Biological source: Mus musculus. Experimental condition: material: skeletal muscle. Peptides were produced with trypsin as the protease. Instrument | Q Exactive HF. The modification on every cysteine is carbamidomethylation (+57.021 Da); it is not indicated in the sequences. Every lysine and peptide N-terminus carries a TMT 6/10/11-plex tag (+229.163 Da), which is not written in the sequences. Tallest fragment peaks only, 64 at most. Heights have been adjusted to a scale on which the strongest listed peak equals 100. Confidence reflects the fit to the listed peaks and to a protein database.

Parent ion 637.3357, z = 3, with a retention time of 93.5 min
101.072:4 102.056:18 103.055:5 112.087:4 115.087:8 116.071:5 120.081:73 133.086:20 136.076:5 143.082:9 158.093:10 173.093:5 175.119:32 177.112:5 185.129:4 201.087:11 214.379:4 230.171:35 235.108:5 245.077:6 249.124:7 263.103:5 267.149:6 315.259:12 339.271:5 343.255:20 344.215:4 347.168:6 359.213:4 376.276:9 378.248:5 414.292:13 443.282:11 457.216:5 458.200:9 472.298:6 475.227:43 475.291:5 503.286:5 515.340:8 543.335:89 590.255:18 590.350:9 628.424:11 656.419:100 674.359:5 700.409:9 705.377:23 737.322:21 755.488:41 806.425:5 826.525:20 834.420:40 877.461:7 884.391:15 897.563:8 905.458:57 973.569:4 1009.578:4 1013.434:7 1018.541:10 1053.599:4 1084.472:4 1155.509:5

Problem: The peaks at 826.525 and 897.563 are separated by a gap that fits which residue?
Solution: The difference is 71.038, which corresponds to alanine (A), residue mass 71.037.

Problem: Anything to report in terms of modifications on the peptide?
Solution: Modifications to report: none.

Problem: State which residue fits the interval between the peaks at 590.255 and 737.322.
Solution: The residue matching the gap of 147.067 is phenylalanine (F), residue mass 147.068.

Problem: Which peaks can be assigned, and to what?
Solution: [(101.072, "imm(Q)"), (102.056, "imm(E)"), (112.087, "imm(R-NH3)"), (115.087, "internal AA-CO"), (120.081, "imm(F)"), (143.082, "internal AA"), (158.093, "y1-NH3"), (173.093, "internal AE-CO"), (175.119, "y1"), (201.087, "internal AE"), (230.171, "intact tag"), (235.108, "internal FD-CO"), (263.103, "internal FD"), (315.259, "a1"), (343.255, "b1"), (347.168, "y3"), (414.292, "b2"), (457.216, "y4-H2O"), (458.200, "y4-NH3"), (475.227, "y4"), (515.340, "a3"), (543.335, "b3"), (590.255, "y5"), (628.424, "a4"), (656.419, "b4"), (737.322, "y6"), (755.488, "b5"), (826.525, "b6"), (884.391, "y7"), (897.563, "b7"), (1013.434, "y8"), (1084.472, "y9"), (1155.509, "y10")]

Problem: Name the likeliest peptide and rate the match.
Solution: IAELVAAEFFDQGDR
Match probability: 0.99

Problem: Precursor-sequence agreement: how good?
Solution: With a calculated m/z of 637.3334, the error comes to +3.6 ppm.